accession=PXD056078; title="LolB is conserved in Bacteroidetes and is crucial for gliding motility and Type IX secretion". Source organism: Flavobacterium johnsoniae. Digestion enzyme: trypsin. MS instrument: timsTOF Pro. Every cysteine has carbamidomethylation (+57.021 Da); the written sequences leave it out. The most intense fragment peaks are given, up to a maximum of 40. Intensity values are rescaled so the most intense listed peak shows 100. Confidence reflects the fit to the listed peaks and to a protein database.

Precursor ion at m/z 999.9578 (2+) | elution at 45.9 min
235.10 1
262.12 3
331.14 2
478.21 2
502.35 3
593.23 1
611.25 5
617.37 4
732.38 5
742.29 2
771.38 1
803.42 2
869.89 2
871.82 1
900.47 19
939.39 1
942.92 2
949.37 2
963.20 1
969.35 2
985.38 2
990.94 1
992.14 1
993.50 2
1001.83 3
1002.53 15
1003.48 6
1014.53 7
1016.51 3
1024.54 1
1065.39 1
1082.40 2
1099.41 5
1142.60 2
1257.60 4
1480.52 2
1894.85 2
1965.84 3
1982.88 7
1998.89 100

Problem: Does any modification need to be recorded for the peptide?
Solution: No, none to report.

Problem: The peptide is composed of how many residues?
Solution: Number of residues: 17.

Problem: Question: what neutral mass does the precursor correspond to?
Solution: In daltons, 1997.901, from (m/z − 1.00728) × 2.

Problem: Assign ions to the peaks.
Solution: 617.37 is y5, 732.38 is y6, 803.42 is y7, 900.47 is y8, 1014.53 is y9, 1142.60 is y10, 1257.60 is y11, 942.92 is y16++, 611.25 is b5, 742.29 is b6, 985.38 is b8, 1099.41 is b9, 331.14 is b3-H2O, 478.21 is b4-H2O, 593.23 is b5-H2O, 1082.40 is b9-NH3, 1480.52 is b13-NH3, 990.94 is prec-H2O++, 1998.89 is prec

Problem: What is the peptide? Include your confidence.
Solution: NFSFDMDQNPADDTILR
Estimated probability: 90%
Also possible: none close

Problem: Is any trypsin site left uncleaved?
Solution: No missed sites.